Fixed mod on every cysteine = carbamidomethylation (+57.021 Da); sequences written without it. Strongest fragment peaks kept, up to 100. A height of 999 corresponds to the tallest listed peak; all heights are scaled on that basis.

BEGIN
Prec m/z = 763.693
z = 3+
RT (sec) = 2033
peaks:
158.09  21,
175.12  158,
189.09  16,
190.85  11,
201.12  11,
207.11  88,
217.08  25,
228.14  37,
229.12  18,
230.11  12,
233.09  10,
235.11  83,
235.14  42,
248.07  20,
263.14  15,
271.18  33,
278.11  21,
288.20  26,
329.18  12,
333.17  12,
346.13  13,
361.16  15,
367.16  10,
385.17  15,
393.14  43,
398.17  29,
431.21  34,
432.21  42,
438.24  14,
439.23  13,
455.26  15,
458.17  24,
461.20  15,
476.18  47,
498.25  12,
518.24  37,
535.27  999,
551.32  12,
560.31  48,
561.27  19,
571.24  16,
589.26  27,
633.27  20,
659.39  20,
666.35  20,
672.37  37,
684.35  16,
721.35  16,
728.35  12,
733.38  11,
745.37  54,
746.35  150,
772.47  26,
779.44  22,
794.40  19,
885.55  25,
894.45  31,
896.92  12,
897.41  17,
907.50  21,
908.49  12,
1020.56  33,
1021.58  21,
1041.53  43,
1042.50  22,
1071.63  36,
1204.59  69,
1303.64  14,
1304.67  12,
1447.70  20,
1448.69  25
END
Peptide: YAYVSEEGSVYFDIDEFKK (prob. 90%)
Mods: none
Elemental formula: C107H149N21O35
Calculated monoisotopic mass: 2288.0525 Da
Cleavages seen: 11 of 18
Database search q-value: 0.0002
Assignments: 207.11: a2, 235.11: b2, 1204.59: y9, 1041.53: y8, 894.45: y7, 398.17: b3, 779.44: y6, 666.35: y5, 1447.70: y12, 1303.64: y10, 551.32: y4, 896.92: y15++

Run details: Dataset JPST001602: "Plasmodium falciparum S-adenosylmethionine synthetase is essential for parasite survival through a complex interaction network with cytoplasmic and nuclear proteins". Proteins were cut into peptides with trypsin. The method of fragmentation was HCD.